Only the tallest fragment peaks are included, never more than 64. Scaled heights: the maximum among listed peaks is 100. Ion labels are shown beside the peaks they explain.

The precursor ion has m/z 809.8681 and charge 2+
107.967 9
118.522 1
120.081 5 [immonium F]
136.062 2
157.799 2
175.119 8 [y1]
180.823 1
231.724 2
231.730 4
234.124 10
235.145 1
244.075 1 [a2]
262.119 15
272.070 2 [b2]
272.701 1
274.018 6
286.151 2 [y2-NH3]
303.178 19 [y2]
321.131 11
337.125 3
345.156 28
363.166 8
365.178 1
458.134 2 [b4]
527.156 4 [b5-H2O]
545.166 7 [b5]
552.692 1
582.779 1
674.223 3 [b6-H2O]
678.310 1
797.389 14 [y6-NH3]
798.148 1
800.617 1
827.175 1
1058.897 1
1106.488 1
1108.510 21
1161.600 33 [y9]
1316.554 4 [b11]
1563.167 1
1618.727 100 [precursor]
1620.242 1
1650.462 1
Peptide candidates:
* (-17.03)-QC(+57.02)ADSFIPREEQR: fairly confident
Modifications: cyclisation to pyroglutamate on the N-terminus and carbamidomethylation on C2; Molecular formula: C67H103N21O24S; Precursor mass error: +0.7 ppm; Cleavages seen: 5 of 12; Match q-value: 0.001; Order taken from the database: Q1-C2, A3-D4, F6-E11

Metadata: Sample source (organism): Mus musculus. The digest was prepared with trypsin. Instrument: Q Exactive HF. Fragment m/z values are singly charged equivalents where a charge could be assigned, and as recorded otherwise.